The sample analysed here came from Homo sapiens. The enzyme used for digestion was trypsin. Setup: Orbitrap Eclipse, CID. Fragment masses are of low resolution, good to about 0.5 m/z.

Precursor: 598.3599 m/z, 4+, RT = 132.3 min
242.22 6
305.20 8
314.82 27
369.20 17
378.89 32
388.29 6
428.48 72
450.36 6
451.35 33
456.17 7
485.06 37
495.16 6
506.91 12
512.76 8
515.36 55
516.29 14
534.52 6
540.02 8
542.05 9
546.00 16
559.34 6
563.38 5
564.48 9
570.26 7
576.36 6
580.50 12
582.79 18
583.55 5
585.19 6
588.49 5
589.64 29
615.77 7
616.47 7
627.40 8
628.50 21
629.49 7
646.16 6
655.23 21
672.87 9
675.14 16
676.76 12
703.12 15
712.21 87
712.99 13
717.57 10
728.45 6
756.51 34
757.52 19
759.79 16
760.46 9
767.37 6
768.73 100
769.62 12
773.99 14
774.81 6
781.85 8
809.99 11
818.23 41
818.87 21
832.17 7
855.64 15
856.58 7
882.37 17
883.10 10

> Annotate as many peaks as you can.
369.20 [y3], 378.89 [b4^2], 428.48 [b5^2], 456.17 [y4], 485.06 [b6^2], 515.36 [b2], 516.29 [b2 isotope], 546.00 [y15^3], 570.26 [y5], 627.40 [y6], 628.50 [b3], 629.49 [b3 isotope], 655.23 [y12^2], 676.76 [b9^2], 712.21 [y13^2], 728.45 [y7], 756.51 [b4], 757.52 [b4 isotope], 768.73 [y14^2], 781.85 [b11^2], 818.23 [y15^2], 832.17 [b12^2], 855.64 [b5], 856.58 [b5 isotope], 882.37 [y16^2 or b13^2]

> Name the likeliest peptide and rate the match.
[TMTpro]-PILQVINIRPITTGNSPPR (confidence 99%)